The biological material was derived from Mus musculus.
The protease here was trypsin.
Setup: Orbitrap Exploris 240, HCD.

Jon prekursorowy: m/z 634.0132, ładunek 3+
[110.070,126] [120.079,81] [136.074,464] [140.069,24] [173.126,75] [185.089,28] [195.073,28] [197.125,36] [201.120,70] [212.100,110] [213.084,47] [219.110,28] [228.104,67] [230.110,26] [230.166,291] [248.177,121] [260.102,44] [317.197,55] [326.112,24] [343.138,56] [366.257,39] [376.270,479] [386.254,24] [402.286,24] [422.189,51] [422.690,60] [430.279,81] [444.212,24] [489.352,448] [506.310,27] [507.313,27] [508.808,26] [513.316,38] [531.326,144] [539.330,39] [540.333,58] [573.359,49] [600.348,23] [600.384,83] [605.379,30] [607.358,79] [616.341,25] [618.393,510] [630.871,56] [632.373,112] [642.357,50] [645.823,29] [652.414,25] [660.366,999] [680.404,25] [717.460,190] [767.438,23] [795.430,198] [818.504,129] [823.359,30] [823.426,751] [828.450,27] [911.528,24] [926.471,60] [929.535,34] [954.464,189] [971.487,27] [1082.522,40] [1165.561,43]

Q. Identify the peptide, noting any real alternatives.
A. (+229.16)-SLTEYMQTVELK(+229.16)
Posterior probability: 99%

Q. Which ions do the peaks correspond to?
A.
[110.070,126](none) [120.079,81](none) [136.074,464](imm. Y) [140.069,24](none) [173.126,75](int(TV-CO)) [185.089,28](none) [195.073,28](none) [197.125,36](none) [201.120,70](int(TV)) [212.100,110](int(QT-H2O)) [213.084,47](none) [219.110,28](none) [228.104,67](none) [230.110,26](int(QT)) [230.166,291](intact tag) [248.177,121](none) [260.102,44](int(MQ)) [317.197,55](b1) [326.112,24](none) [343.138,56](none) [366.257,39](none) [376.270,479](y1) [386.254,24](none) [402.286,24](a2) [422.189,51](none) [422.690,60](none) [430.279,81](b2) [444.212,24](none) [489.352,448](y2) [506.310,27](none) [507.313,27](none) [508.808,26](none) [513.316,38](b3-H2O) [531.326,144](b3) [539.330,39](none) [540.333,58](none) [573.359,49](none) [600.348,23](none) [600.384,83](y3-H2O) [605.379,30](none) [607.358,79](none) [616.341,25](none) [618.393,510](y3) [630.871,56](none) [632.373,112](a4) [642.357,50](b4-H2O) [645.823,29](none) [652.414,25](none) [660.366,999](b4) [680.404,25](none) [717.460,190](y4) [767.438,23](none) [795.430,198](a5) [818.504,129](y5) [823.359,30](none) [823.426,751](b5) [828.450,27](none) [911.528,24](none) [926.471,60](a6) [929.535,34](y6-NH3) [954.464,189](b6) [971.487,27](none) [1082.522,40](b7) [1165.561,43](b8-H2O)

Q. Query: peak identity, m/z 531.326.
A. The peak at m/z 531.326 is the ion b3, which here means the first 3 residues (SLT), charge 1+.

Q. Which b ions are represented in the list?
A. b1, b2, b3, b4, b5, b6 and b7.

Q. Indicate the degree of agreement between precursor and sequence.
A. Theory gives m/z 634.0216; the error is then -13.2 ppm.